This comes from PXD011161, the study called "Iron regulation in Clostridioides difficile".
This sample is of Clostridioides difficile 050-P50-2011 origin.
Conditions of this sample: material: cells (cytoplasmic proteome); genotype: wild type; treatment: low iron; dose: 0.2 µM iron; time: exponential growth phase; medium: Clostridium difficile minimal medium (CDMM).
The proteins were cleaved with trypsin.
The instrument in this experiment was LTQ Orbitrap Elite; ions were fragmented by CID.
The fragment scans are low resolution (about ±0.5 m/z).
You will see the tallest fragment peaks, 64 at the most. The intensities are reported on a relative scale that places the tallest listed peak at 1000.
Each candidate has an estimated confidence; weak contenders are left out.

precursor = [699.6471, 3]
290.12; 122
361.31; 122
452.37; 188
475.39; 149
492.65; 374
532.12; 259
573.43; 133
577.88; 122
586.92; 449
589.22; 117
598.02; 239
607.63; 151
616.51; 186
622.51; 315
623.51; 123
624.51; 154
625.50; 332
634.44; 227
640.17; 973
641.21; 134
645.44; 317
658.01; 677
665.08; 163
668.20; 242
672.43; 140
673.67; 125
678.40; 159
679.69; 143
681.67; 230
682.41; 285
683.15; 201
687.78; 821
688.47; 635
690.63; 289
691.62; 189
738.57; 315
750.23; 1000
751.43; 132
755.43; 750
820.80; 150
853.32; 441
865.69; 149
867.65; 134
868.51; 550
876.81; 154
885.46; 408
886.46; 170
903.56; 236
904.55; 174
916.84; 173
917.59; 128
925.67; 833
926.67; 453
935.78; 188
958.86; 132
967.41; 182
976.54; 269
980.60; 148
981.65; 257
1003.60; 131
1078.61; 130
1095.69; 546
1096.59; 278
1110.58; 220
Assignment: TQDLDGN[Deamidated]GTVDDNEFNLTK (0.90)
Modified residues: deamidation on N7
Formula: C86H133N23O38
Monoisotopic mass: 2095.9182 Da
Bonds covered: 10 of 18
Observed mass: 2095.919 Da
Order not shown by the fragments: T1-D3, G6-T9, D12-E14, T18-K19
Fragment annotation:
290.12; 122 ?
361.31; 122 y3
452.37; 188 b9^2
475.39; 149 y4
492.65; 374 ?
532.12; 259 ?
573.43; 133 b5
577.88; 122 ?
586.92; 449 ?
589.22; 117 ?
598.02; 239 y10^2
607.63; 151 ?
616.51; 186 ?
622.51; 315 y5
623.51; 123 y5+i
624.51; 154 ?
625.50; 332 ?
634.44; 227 ?
640.17; 973 ?
641.21; 134 ?
645.44; 317 ?
658.01; 677 ?
665.08; 163 ?
668.20; 242 ?
672.43; 140 ?
673.67; 125 ?
678.40; 159 ?
679.69; 143 ?
681.67; 230 ?
682.41; 285 ?
683.15; 201 ?
687.78; 821 ?
688.47; 635 ?
690.63; 289 ?
691.62; 189 ?
738.57; 315 b14^2
750.23; 1000 ?
751.43; 132 ?
755.43; 750 ?
820.80; 150 y15^2
853.32; 441 ?
865.69; 149 ?
867.65; 134 ?
868.51; 550 ?
876.81; 154 y16^2
885.46; 408 ?
886.46; 170 ?
903.56; 236 b9
904.55; 174 b9+i
916.84; 173 ?
917.59; 128 ?
925.67; 833 b17^2
926.67; 453 ?
935.78; 188 ?
958.86; 132 ?
967.41; 182 ?
976.54; 269 ?
980.60; 148 y8
981.65; 257 ?
1003.60; 131 ?
1078.61; 130 ?
1095.69; 546 y9
1096.59; 278 y9+i
1110.58; 220 ?